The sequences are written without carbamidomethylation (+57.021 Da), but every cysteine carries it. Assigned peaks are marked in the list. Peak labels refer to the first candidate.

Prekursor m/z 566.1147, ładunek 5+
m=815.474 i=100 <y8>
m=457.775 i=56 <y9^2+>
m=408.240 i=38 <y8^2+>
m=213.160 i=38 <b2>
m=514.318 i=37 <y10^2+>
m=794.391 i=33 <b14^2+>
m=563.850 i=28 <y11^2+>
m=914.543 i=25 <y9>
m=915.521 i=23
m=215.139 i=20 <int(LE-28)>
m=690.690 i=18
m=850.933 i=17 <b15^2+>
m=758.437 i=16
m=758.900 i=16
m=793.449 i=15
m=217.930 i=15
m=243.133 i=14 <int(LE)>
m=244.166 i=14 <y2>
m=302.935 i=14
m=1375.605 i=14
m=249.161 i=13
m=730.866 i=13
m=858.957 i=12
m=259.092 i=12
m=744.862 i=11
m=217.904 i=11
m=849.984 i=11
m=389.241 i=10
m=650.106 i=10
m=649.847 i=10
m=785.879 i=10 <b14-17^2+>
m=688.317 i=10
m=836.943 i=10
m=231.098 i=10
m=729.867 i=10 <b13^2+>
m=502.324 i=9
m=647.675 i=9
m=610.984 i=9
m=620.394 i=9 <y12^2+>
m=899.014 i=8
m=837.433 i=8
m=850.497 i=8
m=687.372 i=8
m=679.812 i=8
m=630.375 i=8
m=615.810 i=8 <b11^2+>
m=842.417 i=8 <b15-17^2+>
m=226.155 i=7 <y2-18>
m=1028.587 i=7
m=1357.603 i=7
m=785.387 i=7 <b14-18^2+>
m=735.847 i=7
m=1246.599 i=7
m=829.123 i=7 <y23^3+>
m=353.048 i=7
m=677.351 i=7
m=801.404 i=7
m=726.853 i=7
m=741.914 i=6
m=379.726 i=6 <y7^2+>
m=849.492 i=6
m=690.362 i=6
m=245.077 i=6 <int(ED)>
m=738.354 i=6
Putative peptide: VLEDSDLKKSDIDEIVLVGGSTRIPK (prob. 0.90)
Monoisotopic mass: 2825.5386 Da; Cleavages seen: 11 of 25; Protein: Endoplasmic reticulum chaperone BiP (HSPA5, P11021); Taxon: Homo sapiens; Neutral mass: 2825.537 Da

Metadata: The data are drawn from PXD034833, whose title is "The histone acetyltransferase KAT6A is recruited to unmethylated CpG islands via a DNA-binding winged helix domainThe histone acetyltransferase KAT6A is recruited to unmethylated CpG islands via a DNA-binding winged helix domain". This one is from Homo sapiens. Sample conditions: strain: HEK293; material: cells; extract: FLAG immunoprecipitation. Peptides were generated by digestion with trypsin. Fragmentation was carried out by HCD, with Q Exactive HF as the instrument.